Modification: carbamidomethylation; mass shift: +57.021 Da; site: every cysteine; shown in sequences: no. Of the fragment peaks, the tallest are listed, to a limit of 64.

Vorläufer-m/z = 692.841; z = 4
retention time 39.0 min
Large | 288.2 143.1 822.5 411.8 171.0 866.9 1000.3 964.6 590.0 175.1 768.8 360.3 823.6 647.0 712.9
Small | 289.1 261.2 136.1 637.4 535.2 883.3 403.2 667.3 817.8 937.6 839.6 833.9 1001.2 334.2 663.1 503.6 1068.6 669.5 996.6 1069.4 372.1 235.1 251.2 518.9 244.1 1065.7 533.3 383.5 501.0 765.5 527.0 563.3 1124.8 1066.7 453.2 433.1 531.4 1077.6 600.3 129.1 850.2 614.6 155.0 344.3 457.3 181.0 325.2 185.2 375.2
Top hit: GLM[+15.9949]TTIHAYTQDQNLQDGPHKDLR (near certain)
Elemental formula: C117H186N36O40S; Monoisotopic mass: 2767.3348 Da; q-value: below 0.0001; From protein: Glyceraldehyde-3-phosphate dehydrogenase (gapA, A0QWW2); Residues: 180-203; Order not fixed by the main ion series: G1-L2, T4-I6, Y9-Q13, P19-H20
Fragment annotation: immonium Y (136.1), a2 (143.1), b2 (171.0), y1 (175.1), y2 (288.2), y3 (403.2), y7++ (411.8), y4 (531.4), y9++ (533.3), y10++ (590.0), y11++ (647.0), y17+++ (667.3), y18+++ (712.9), y6 (765.5), y21+++ (817.8), y7 (822.5), y7 isotope (823.6), y22+++ (866.9), y8 (937.6), y16++ (964.6), y9 (1065.7), y9 isotope (1066.7), y18++ (1068.6)

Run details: Organism of origin: Mycolicibacterium smegmatis. Experimental condition: material: whole cells; medium: Middlebrook 7H9; time: mid-exponential phase (OD600 0.8); genotype: wild type. Digestion was done with trypsin. The spectra were recorded on Orbitrap Fusion. Low-resolution MS/MS; allow 0.5 m/z on fragment masses.